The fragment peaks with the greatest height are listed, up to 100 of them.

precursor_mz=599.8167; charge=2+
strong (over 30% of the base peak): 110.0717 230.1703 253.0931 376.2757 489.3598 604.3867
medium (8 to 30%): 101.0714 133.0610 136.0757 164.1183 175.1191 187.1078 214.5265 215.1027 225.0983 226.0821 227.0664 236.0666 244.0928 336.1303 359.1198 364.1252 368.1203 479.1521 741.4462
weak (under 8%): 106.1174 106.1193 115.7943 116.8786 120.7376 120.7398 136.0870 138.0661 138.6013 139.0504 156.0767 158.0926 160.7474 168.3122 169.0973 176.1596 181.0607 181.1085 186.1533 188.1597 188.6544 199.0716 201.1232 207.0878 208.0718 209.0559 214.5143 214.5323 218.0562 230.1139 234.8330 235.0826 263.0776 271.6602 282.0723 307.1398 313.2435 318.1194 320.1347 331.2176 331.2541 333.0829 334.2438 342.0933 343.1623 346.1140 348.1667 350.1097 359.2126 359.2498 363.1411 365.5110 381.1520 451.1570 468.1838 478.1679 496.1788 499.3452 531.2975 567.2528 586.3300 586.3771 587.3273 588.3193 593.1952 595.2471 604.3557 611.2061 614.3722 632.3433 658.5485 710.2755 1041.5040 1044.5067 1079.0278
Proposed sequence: VDQDHDLK(tmt)
Conf.: 99%
Modifications: a TMT 6/10/11-plex tag on K8; Chemical formula: C48[13C]4H84N13[15N]O18; Theoretical neutral mass: 1197.6193 Da; Precursor error: -0.3 ppm; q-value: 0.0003; From protein: Claspin (Claspin, Q8IRB5); Species: Drosophila melanogaster; Observed mass: 1197.619 Da; Residues the ladder does not order: V1-D2
Marked peaks:
  110.0717 imm(H)
  489.3598 y2
  376.2757 y1
  604.3867 y3
  230.1703 intact tag
  101.0714 imm(Q)
  368.1203 int(DHD)
  741.4462 y4
  215.1027 b2
  187.1078 a2
  359.1198 int(DQD)
  567.2528 a5
  496.1788 int(DQDH)
  710.2755 b6
  359.2498 y1-NH3
  595.2471 b5
  343.1623 b3
  586.3771 y3-H2O
  381.1520 int(QDH)

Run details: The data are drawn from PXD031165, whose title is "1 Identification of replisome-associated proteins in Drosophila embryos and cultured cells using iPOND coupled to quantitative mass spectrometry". This sample is of Drosophila melanogaster origin. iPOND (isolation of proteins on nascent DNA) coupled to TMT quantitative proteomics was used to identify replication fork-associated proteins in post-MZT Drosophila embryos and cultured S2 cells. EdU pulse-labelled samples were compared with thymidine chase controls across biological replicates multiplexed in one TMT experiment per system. Sample details: material: whole embryos; time: 3-5 h after egg laying (post-MZT); extract: iPOND streptavidin pull-down of EdU-labelled nascent chromatin; multiplexed conditions: EdU pulse and thymidine chase replicates. Proteins were subjected to digestion with trypsin. Frag. method: HCD.